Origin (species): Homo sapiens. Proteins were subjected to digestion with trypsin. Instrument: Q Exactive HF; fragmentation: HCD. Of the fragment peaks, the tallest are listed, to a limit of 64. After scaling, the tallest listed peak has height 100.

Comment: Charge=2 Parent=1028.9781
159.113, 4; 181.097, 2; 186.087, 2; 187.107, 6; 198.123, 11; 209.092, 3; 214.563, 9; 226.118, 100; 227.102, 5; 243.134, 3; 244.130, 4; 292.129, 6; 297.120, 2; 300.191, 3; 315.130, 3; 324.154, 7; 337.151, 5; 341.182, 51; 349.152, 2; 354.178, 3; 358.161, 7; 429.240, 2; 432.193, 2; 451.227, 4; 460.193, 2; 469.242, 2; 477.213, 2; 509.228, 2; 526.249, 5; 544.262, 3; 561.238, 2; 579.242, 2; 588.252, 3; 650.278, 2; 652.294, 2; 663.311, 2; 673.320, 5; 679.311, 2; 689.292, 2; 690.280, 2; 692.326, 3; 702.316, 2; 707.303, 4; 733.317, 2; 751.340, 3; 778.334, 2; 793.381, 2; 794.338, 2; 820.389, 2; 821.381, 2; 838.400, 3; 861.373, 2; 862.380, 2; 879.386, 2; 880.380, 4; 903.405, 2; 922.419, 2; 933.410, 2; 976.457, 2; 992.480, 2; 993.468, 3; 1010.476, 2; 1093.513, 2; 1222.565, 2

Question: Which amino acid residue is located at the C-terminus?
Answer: That is proline (P).

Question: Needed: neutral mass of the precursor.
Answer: Multiplying (m/z − 1.00728) by 2 gives a neutral mass of 2055.942 Da.

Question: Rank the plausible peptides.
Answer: {"SVLEDFFTATEGQYQPQP": "99%"}

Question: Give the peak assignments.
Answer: 159.113 = a2; 187.107 = b2; 226.118 = y2-18; 227.102 = y2-17; 244.130 = y2; 297.120 = internal-EGQ-18; 300.191 = b3; 315.130 = internal-EGQ; 324.154 = y3-17; 341.182 = y3; 349.152 = internal-GQY; 354.178 = internal-QPQ; 358.161 = internal-LED; 429.240 = b4; 469.242 = y4; 477.213 = internal-GQYQ; 526.249 = b5-18; 544.262 = b5; 673.320 = b6-18; 820.389 = b7-18; 838.400 = b7; 992.480 = b9-18; 1010.476 = b9; 1093.513 = b10-18; 1222.565 = b11-18

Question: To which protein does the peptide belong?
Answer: Tyrosine-protein kinase Lck (LCK, P06239), residues 492 to 509.

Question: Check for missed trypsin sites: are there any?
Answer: No missed cleavages.

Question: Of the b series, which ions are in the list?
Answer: b2, b3, b4, b5, b7 and b9.

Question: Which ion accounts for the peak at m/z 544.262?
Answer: m/z 544.262 represents b5, namely the first 5 residues (SVLED), charge 1+.